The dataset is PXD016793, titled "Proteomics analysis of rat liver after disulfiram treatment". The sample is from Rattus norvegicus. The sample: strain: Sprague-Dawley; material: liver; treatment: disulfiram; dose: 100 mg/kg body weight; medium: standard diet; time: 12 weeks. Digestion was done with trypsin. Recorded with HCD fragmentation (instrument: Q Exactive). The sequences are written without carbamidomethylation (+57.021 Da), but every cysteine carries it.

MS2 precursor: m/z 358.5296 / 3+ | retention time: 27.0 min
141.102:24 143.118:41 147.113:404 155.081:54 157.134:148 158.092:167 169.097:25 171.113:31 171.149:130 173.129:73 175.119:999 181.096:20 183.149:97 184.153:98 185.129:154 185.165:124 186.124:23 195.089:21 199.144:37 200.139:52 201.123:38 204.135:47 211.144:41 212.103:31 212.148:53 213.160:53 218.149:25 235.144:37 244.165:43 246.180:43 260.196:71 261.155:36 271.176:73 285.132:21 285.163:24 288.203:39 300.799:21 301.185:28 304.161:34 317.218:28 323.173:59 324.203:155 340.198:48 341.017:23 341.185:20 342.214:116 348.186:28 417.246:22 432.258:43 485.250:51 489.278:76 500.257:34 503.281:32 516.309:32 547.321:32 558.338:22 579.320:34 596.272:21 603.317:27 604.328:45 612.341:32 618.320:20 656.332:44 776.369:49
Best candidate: VVVYQHGSGK (very strong, 99%)
Elemental formula: C48H76N14O14
Backbone bonds with an ion: 6 of 9
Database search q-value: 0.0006
Protein: Small ribosomal subunit protein uS9m (Mrps9, A6INQ7)
Protein positions: 277-286
Observed mass: 1072.567 Da
Ions assigned:
141.102 24 n/a
143.118 41 n/a
147.113 404 y1
155.081 54 n/a
157.134 148 n/a
158.092 167 n/a
169.097 25 n/a
171.113 31 n/a
171.149 130 a2
173.129 73 n/a
175.119 999 n/a
181.096 20 n/a
183.149 97 n/a
184.153 98 n/a
185.129 154 n/a
185.165 124 n/a
186.124 23 y2-H2O
195.089 21 n/a
199.144 37 b2
200.139 52 n/a
201.123 38 n/a
204.135 47 y2
211.144 41 n/a
212.103 31 n/a
212.148 53 n/a
213.160 53 n/a
218.149 25 n/a
235.144 37 n/a
244.165 43 n/a
246.180 43 n/a
260.196 71 n/a
261.155 36 n/a
271.176 73 n/a
285.132 21 n/a
285.163 24 n/a
288.203 39 n/a
300.799 21 n/a
301.185 28 n/a
304.161 34 n/a
317.218 28 n/a
323.173 59 n/a
324.203 155 n/a
340.198 48 n/a
341.017 23 n/a
341.185 20 n/a
342.214 116 n/a
348.186 28 y4
417.246 22 n/a
432.258 43 n/a
485.250 51 y5
489.278 76 n/a
500.257 34 n/a
503.281 32 n/a
516.309 32 n/a
547.321 32 n/a
558.338 22 n/a
579.320 34 n/a
596.272 21 y6-NH3
603.317 27 n/a
604.328 45 n/a
612.341 32 n/a
618.320 20 n/a
656.332 44 n/a
776.369 49 y7